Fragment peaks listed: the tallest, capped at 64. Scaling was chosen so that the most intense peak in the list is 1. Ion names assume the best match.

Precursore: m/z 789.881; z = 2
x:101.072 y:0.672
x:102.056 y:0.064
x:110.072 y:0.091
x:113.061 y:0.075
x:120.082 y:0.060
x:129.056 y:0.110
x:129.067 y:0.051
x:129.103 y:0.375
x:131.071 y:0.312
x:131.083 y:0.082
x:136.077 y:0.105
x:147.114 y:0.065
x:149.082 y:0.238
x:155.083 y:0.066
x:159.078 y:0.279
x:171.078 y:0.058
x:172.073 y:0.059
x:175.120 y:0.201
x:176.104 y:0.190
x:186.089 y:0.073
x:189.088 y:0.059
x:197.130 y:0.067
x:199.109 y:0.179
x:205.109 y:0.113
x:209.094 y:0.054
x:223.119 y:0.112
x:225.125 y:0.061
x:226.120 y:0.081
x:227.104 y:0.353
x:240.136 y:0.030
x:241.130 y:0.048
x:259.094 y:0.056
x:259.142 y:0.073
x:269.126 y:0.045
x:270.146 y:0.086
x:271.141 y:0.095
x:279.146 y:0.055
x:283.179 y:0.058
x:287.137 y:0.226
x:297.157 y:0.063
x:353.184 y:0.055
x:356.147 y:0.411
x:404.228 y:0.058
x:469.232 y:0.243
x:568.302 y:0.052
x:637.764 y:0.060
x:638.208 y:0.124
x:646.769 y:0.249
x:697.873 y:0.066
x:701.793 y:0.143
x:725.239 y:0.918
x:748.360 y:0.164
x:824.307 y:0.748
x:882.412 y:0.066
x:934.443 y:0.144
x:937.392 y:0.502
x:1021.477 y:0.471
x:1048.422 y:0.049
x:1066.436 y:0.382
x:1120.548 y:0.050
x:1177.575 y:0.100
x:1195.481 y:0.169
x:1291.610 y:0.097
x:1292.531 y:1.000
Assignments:
175.120: y1 +R
404.228: y3 +TQ
748.360: y6 +TNE
934.443: y7 +W
1021.477: y8 +S
1120.548: y9 +V
1177.575: y10 +G
1291.610: y11 +N
189.088: b2 +ST
171.078: b2-H2O
270.146: b3-H2O
101.072: Imm-Q
102.056: Imm-E
Candidate: STVNGVSWTNETQR - strong
Formula: C65H103N21O25
Intensity explained: 19%
Residues the ladder does not order: S1-T2, T9-E11, T12-Q13

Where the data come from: Organism of origin: Homo sapiens. DSG and formaldehyde double crosslinking, chromatin isolation, antibody immunoprecipitation with Protein A Dynabeads, on-bead trypsin digestion, C18 cleanup; non-quantitative runs on Q Exactive HF with data-dependent top-10 HCD MS2. Sample conditions: treatment: BRG1 immunoprecipitation; extract: chromatin-bound proteins (RIME); method: Q Exactive HF, data-dependent MS2, label-free. Digestion protease: trypsin. The experiment used HCD for fragmentation.